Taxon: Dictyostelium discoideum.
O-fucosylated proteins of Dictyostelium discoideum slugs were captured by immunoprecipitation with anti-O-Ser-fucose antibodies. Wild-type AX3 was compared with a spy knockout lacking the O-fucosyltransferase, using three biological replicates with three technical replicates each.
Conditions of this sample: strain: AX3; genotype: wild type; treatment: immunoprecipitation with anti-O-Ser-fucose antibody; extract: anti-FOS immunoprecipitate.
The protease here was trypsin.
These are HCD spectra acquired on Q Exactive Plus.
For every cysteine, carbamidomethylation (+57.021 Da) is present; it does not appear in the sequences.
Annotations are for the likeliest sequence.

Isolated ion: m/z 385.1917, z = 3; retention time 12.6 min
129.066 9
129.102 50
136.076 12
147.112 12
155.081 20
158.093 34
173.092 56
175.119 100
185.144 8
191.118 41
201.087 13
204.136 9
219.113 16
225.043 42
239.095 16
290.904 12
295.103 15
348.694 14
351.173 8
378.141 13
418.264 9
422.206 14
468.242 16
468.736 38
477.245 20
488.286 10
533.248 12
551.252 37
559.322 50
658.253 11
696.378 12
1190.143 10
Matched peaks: 158.093: y1-NH3, 173.092: a2, 175.119: y1, 201.087: b2, 348.694: y6++, 468.242: y8-H2O++, 468.736: y8-NH3++, 477.245: y8++, 488.286: y4, 533.248: y9-NH3++, 559.322: y5, 696.378: y6
Leading candidate: AEQEHAEALR
Probability correct: 0.99
Modifications: none | Chemical formula: C47H76N16O18 | Monoisotopic mass: 1152.5523 Da | Precursor mass error: +0.8 ppm | Explained intensity: 51% | Backbone bonds with an ion: 5 of 9 | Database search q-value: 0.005 | From protein: Alpha-actinin A (abpA, P05095) | Residues: 366-375 | Observed mass: 1152.553 Da | Stretches of unproven order: A1-E2, Q3-E4, E7-L9